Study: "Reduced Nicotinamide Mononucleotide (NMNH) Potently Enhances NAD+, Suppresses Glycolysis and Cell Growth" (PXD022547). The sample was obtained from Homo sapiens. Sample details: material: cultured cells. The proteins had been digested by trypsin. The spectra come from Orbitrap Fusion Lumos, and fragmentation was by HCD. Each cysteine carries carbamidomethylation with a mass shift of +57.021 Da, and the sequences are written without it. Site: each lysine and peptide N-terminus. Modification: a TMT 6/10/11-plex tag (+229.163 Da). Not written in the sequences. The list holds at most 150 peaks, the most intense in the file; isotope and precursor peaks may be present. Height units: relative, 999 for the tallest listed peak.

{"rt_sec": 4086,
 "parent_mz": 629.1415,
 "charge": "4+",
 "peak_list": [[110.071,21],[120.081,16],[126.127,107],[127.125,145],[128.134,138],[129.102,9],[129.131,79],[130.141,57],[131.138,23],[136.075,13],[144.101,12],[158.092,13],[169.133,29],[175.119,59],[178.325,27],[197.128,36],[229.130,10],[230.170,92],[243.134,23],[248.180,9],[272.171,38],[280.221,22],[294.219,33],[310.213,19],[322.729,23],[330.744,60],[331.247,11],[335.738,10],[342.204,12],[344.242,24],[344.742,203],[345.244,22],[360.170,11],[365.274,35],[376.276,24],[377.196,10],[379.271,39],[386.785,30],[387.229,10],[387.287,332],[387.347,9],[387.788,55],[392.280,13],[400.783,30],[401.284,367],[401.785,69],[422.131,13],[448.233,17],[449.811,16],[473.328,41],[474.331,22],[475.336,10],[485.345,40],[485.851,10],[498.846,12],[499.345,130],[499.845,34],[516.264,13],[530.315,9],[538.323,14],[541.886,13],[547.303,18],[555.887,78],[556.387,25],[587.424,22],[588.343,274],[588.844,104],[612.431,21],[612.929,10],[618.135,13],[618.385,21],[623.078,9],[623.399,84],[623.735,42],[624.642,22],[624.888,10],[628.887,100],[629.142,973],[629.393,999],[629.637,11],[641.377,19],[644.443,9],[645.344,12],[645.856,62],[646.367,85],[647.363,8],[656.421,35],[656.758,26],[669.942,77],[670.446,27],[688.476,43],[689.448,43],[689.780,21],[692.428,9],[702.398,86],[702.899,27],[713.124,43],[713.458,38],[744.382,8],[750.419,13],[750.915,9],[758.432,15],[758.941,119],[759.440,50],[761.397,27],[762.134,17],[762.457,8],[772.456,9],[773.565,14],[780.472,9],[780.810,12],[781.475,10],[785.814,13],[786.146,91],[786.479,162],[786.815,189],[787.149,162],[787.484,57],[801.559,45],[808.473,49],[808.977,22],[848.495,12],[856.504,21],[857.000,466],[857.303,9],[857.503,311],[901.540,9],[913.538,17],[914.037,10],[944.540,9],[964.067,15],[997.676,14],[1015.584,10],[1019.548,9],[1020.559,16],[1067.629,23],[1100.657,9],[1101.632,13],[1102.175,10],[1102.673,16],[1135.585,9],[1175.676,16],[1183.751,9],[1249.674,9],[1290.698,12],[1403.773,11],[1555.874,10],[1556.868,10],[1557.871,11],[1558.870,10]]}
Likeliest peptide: KTIPVILDGKDVVAMAR
Assignment confidence: very high
Not ruled out: none close
Modified residues: only the fixed ones
Calculated monoisotopic mass: 2512.5383 Da
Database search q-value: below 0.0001
From protein: ATP-dependent RNA helicase DDX54 (DDX54, Q8TDD1)
Protein positions: 125-141
Protein's organism: Homo sapiens
Order not fixed by the main ion series: G9-K10, M15-A16
Marked peaks:
| m/z | ion |
|---|---|
| 126.127 | tag reporter |
| 127.125 | tag reporter |
| 128.134 | tag reporter |
| 129.131 | tag reporter |
| 130.141 | tag reporter |
| 131.138 | tag reporter |
| 158.092 | y1-17 |
| 169.133 | internal PV-28 |
| 175.119 | y1 |
| 197.128 | internal PV |
| 229.130 | y2-17 |
| 230.170 | cleaved tag |
| 294.219 | b1^2+ |
| 310.213 | internal IPV |
| 335.738 | b2-18^2+ |
| 342.204 | internal ILD |
| 344.742 | b2^2+ |
| 345.244 | b2^2+ M+1 |
| 360.170 | y3-17 |
| 377.196 | y3 |
| 392.280 | b3-18^2+ |
| 401.284 | b3^2+ |
| 401.785 | b3^2+ M+1 |
| 448.233 | y4 |
| 449.811 | b4^2+ |
| 499.345 | b5^2+ |
| 499.845 | b5^2+ M+1 |
| 530.315 | internal DGK |
| 538.323 | internal PVILD |
| 547.303 | y5 |
| 555.887 | b6^2+ |
| 556.387 | b6^2+ M+1 |
| 587.424 | b1 |
| 588.343 | y9^2+ |
| 588.844 | y9^2+ M+1 |
| 612.431 | b7^2+ |
| 612.929 | b7^2+ M+1 |
| 623.399 | b11^3+ |
| 623.735 | b11^3+ M+1 |
| 624.642 | precursor-18^4+ |
| 624.888 | precursor-17^4+ |
| 629.142 | precursor^4+ |
| 629.393 | precursor^4+ M+1 |
| 645.344 | internal DGKD |
| 645.856 | y10^2+ |
| 646.367 | y6 |
| 656.421 | b12^3+ |
| 656.758 | b12^3+ M+1 |
| 669.942 | b8^2+ |
| 670.446 | b8^2+ M+1 |
| 688.476 | b2 |
| 689.448 | b13^3+ |
| 689.780 | b13^3+ M+1 |
| 702.398 | y11^2+ |
| 702.899 | y11^2+ M+1 |
| 713.124 | b14^3+ |
| 713.458 | b14^3+ M+1 |
| 758.941 | y12^2+ |
| 759.440 | y12^2+ M+1 |
| 761.397 | y7 |
| 773.565 | a3 |
| 801.559 | b3 |
| 808.473 | y13^2+ |
| 808.977 | y13^2+ M+1 |
| 848.495 | y14-17^2+ |
| 857.000 | y14^2+ |
| 857.503 | y14^2+ M+1 |
| 913.538 | y15^2+ |
| 914.037 | y15^2+ M+1 |
| 964.067 | y16^2+ |
| 997.676 | b5 |
| 1101.632 | y8-17 |
| 1175.676 | y9 |
| 1290.698 | y10 |